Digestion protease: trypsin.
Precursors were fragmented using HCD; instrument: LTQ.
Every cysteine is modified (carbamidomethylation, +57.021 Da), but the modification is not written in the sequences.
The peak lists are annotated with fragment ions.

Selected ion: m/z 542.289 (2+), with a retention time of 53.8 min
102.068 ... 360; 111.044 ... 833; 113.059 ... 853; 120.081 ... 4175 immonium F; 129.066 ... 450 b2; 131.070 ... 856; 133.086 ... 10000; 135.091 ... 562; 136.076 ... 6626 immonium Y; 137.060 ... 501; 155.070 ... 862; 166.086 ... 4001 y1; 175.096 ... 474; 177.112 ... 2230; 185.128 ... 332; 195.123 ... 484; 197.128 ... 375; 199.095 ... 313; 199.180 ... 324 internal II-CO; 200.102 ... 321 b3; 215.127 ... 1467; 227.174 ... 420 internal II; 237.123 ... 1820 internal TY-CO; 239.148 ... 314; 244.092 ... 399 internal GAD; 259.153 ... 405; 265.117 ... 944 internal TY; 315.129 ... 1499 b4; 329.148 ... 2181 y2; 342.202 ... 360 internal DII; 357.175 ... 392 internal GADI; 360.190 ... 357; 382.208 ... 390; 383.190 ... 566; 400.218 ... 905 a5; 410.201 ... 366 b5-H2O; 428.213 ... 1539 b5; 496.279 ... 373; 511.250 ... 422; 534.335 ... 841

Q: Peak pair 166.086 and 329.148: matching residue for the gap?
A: The step is 163.062; tyrosine (Y) has residue mass 163.063 and matches it.

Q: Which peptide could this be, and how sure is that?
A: AGADIILTYF
Conf.: secure, 98%

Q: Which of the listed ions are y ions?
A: y1 and y2.